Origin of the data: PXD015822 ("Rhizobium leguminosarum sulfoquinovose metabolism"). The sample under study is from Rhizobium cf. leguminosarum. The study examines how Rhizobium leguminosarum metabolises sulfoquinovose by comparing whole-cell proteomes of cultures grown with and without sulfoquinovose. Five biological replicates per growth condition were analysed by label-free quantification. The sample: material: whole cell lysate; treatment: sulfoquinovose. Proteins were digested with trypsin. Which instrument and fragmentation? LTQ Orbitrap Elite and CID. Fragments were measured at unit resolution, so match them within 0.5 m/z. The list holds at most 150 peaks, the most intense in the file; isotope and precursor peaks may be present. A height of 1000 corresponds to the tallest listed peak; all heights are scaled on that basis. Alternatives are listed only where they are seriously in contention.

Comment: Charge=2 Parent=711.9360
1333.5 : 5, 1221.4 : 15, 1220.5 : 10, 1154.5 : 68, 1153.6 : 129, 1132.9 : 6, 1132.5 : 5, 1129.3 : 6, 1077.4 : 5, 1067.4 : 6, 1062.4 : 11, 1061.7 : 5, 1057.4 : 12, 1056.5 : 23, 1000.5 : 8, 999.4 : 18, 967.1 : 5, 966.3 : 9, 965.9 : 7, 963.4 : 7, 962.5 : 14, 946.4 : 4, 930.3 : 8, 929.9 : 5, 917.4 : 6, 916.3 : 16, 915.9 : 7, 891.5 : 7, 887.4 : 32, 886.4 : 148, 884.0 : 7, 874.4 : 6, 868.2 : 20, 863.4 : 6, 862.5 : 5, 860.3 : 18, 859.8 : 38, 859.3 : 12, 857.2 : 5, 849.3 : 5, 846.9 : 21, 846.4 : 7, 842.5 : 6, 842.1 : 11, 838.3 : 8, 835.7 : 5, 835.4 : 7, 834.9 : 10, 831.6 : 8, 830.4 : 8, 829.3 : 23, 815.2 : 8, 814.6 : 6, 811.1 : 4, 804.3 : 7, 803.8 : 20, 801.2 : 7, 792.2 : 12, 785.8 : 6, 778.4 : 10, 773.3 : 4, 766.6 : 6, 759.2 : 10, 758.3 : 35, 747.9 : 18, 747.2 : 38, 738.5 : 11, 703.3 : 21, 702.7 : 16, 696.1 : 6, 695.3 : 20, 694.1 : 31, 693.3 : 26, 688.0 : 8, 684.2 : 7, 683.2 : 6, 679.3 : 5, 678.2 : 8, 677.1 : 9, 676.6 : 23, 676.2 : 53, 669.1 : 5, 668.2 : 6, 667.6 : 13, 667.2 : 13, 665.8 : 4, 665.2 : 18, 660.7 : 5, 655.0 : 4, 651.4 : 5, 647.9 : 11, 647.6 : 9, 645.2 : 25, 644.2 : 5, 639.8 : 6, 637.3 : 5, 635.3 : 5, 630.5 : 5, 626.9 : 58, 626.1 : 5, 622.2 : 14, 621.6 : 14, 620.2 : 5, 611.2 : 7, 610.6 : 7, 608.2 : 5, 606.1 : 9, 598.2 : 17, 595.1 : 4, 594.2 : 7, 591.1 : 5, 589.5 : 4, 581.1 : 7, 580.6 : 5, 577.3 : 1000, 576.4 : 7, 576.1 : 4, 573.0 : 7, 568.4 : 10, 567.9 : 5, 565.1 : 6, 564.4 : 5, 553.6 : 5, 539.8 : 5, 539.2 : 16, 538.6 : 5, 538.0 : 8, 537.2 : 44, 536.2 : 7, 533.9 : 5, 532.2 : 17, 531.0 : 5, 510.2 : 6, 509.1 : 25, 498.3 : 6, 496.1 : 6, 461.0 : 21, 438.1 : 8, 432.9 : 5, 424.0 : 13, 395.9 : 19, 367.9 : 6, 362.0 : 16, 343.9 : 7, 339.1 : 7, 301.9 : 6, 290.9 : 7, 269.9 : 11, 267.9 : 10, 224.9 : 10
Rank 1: IGVPGIGAIIAVASGK (very high)
Modified residues: none; Molecular formula: C65H115N17O18; Observed mass: 1421.857 Da
Peak labels:
y5	461.0
y7	645.2
y8	758.3
y9	829.3
y10	886.4
y12	1056.5
y13	1153.6
y13^2+	577.3
y14^2+	626.9
b6	537.2
a6	509.1
b6 isotope	538.0
y8 isotope	759.2
y9 isotope	830.4
y10 isotope	887.4
y12 isotope	1057.4
y13 isotope	1154.5